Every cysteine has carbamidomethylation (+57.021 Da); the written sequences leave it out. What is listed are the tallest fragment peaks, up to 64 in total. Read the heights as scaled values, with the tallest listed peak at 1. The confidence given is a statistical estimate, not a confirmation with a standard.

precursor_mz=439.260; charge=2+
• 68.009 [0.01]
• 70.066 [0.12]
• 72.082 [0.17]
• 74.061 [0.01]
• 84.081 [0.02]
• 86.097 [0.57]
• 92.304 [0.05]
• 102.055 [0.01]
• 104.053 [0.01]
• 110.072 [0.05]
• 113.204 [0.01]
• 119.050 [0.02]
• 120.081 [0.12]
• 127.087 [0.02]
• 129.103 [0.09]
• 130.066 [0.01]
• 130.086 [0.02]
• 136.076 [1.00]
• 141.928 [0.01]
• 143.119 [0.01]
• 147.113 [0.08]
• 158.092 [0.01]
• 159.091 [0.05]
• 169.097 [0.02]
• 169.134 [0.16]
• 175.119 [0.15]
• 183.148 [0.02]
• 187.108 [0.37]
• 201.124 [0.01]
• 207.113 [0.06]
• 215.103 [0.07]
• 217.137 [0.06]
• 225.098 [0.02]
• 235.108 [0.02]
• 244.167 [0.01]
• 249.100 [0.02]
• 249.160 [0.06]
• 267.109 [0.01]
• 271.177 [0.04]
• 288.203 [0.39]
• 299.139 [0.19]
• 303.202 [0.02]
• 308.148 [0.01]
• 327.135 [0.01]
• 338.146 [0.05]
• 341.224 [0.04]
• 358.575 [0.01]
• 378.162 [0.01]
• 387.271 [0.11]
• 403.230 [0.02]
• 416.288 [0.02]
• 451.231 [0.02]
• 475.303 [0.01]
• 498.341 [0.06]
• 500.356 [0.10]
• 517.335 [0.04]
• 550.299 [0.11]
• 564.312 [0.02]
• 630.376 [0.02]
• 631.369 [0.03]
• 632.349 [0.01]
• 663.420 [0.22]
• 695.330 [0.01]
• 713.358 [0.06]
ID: DVYLVIR
Confidence: near certain, 98%
Bond coverage: 5 of 6; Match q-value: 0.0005
Peak identities: 72.082 is imm. V, 86.097 is imm. L/I, 136.076 is imm. Y, 158.092 is y1-NH3+, 175.119 is y1+, 187.108 is a2+, 215.103 is b2+, 271.177 is y2-NH3+, 288.203 is y2+, 378.162 is b3+, 387.271 is y3+, 500.356 is y4+, 663.420 is y5+

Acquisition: Organism of origin: Mus musculus. The proteins had been digested by trypsin. The instrument was Q Exactive, and the fragmentation method was HCD.